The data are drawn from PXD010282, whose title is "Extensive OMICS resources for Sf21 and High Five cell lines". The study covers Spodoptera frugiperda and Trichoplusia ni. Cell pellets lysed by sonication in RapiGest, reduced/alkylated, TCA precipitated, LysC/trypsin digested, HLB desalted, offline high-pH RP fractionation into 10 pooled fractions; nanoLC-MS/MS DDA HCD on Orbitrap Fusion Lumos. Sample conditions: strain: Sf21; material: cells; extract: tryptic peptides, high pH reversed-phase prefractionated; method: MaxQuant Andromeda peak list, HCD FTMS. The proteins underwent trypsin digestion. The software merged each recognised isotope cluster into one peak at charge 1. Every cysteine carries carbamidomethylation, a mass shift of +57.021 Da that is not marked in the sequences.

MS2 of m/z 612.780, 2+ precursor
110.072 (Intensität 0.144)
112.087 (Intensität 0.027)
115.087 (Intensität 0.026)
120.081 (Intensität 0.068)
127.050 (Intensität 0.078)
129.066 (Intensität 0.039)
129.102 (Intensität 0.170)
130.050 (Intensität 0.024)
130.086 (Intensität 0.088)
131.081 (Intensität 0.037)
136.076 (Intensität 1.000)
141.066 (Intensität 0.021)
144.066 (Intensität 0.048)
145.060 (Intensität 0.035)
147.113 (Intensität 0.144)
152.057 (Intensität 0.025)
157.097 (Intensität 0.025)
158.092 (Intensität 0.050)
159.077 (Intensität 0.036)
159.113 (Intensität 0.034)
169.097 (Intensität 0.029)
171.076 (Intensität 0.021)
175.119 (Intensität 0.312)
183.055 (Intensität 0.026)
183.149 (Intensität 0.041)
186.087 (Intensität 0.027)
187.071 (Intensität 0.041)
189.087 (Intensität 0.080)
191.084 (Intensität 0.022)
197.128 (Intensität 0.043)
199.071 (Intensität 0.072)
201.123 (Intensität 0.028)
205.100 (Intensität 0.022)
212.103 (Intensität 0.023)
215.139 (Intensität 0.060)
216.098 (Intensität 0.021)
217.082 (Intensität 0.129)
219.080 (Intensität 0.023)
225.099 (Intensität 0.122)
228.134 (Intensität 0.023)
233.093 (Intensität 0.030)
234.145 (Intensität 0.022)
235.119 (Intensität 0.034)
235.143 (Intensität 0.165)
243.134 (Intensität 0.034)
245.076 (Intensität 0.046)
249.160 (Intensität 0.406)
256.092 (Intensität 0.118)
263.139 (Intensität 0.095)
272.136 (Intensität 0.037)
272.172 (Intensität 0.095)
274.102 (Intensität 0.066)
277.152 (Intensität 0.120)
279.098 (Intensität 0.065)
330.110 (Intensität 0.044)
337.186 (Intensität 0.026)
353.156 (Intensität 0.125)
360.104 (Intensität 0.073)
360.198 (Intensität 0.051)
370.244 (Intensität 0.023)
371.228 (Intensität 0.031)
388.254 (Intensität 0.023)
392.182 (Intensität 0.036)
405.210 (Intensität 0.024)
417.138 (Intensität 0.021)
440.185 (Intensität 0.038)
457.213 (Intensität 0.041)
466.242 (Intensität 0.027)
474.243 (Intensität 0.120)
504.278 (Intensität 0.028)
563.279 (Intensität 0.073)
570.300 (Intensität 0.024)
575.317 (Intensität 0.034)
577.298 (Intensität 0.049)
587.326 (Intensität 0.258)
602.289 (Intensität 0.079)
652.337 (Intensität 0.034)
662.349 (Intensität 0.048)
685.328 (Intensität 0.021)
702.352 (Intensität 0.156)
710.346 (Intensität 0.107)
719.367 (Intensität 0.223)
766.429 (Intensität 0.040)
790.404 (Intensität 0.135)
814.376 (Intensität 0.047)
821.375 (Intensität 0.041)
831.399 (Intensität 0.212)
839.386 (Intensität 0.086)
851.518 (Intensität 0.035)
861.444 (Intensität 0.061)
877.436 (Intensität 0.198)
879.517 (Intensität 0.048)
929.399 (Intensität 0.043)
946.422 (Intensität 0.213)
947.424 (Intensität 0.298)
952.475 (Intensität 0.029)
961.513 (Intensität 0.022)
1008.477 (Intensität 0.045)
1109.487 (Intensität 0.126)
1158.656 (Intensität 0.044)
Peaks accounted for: 175.119 is y(1) +R, 504.278 is y(4) +TLD, 575.317 is y(5) +A, 662.349 is y(6) +S, 719.367 is y(7) +G, 790.404 is y(8) +A, 877.436 is y(9) +S, 1008.477 is y(10) +M, 217.082 is b(2) +DT, 158.092 is y(1)-NH3, 272.136 is y(2)-H2O, 199.071 is b(2)-H2O, 330.110 is b(3)-H2O, 189.087 is a(2), 112.087 is imm R-NH3
Best match: DTMSAGSATLDR - confident, 99%
Modified residues: none | Calculated monoisotopic mass: 1223.5452 Da | Observed mass: 1223.545 Da | Residues whose order the peaks leave open: D1-T2, T9-D11